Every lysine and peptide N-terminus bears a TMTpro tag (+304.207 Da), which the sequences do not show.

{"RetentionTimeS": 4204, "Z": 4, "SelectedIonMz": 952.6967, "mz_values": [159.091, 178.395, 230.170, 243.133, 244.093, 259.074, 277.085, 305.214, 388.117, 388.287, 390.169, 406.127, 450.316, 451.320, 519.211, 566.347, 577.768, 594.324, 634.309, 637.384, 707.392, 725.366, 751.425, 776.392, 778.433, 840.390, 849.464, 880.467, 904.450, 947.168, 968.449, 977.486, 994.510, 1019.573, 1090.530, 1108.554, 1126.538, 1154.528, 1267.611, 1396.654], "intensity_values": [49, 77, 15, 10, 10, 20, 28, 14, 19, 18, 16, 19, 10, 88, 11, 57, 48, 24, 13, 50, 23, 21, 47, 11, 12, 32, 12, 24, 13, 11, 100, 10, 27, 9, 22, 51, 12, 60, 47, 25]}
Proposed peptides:
* M(ox)AAMDQWLEM(ox)EIGITGGEEDGVNNENADK (strong, 95%)
Modifications: oxidation on M1 and oxidation on M10; Formula: C146[13C]14H253N37[15N]4O59S3; Calculated monoisotopic mass: 3806.7571 Da; Bond coverage: 14 of 28; Source protein: Fructose-bisphosphate aldolase (FBA1, P14540); Position in protein: 165-193; Organism: Saccharomyces cerevisiae; Residues the ladder does not order: M1-A3, M10-V22
Annotated peaks:
ion	m/z
b6	968.45
y1	451.32
b7	1154.53
y2	566.35
y7	1108.55
y3	637.38
imm. W	159.09
b8	1267.61
y4	751.43
b5	840.39
int. EM(ox)	277.09
y6	994.51
b9	1396.65
b3	594.32
y5	880.47
b7-CH4SO	1090.53
b4	725.37
int. EM(ox)-H2O	259.07
int. EM(ox)E	406.13
int. EM(ox)E-H2O	388.12
int. LEM(ox)	390.17
whole tag	305.21
b6-CH4SO	904.45
a7	1126.54
int. LEM(ox)E	519.21
b5-CH4SO	776.39
y6-NH3	977.49
int. DQ	244.09
int. LE	243.13

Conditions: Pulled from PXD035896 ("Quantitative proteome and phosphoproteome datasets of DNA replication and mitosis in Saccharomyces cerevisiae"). The sample originates from Saccharomyces cerevisiae. Experimental condition: strain: W303; material: cells; genotype: wild type; medium: YEPD (yeast extract, peptone, glucose); method: TMT isobaric labelling. Digestion of the proteins employed trypsin. Ion dissociation was performed by HCD.